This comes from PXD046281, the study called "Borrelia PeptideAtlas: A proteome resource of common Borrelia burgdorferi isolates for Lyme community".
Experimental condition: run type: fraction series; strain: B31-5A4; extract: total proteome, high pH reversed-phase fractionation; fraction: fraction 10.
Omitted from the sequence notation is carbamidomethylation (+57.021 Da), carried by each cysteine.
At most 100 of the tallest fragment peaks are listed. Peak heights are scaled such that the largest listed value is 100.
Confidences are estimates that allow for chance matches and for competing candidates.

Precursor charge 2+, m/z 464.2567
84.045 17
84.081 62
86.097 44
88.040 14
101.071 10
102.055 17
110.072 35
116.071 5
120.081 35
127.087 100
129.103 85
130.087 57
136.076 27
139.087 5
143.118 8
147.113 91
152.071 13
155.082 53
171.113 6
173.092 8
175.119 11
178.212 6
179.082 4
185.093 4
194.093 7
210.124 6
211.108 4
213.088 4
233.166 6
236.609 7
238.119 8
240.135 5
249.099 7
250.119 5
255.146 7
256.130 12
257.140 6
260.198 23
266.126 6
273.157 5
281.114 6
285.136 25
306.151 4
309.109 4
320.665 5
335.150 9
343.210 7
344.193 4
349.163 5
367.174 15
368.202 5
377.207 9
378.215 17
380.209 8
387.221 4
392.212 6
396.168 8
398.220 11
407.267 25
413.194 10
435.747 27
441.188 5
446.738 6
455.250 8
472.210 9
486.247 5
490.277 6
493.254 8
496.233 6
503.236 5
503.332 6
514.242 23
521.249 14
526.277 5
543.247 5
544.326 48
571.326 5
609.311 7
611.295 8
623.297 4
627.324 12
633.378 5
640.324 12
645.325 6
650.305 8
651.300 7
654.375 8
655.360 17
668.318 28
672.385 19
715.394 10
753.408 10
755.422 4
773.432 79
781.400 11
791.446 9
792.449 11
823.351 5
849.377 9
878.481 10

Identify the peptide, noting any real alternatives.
{"KKPS(+79.97)FIK": "95%"}

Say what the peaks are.
147.11,y1
260.20,y2
407.27,y3
521.25,b4
668.32,b5
781.40,b6
129.10,y1-H2O
130.09,y1-NH3
503.24,b4-H2O
650.31,b5-H2O
493.25,a4
640.32,a5
753.41,a6
455.25,parent-H2O^2
84.08,Imm-K-NH3
86.10,Imm-L/I
120.08,Imm-F
651.30,b5-H2O 13C

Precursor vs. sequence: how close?
With a calculated m/z of 464.2568, the error comes to -0.2 ppm.

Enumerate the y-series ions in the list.
y1, y2 and y3.

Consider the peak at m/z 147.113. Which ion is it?
For m/z 147.113, the assignment is y1: the last residue (K), charge 1+.